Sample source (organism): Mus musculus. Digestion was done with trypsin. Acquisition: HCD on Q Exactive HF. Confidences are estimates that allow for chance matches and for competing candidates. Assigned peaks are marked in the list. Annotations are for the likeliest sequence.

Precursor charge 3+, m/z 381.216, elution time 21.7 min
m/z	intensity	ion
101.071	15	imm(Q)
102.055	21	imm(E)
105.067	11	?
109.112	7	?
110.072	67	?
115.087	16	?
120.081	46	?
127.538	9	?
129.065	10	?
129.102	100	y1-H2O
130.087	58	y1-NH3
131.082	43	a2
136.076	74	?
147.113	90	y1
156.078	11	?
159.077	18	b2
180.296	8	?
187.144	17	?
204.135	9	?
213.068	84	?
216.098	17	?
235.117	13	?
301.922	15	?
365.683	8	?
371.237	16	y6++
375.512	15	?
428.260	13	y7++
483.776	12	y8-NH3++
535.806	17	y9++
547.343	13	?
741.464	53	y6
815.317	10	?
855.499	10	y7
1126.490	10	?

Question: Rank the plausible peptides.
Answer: ASQNPERIVK
Conf.: 0.99
Runners-up: none

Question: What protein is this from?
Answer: Large ribosomal subunit protein mL39 (Mrpl39, Q9JKF7), residues 241 to 250.

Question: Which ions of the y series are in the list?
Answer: y1, y6, y7 and y9.

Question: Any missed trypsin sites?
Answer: The peptide has 1, after R7.

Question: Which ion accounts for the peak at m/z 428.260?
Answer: m/z 428.260 = y7++; the last 7 residues (NPERIVK), charge 2+.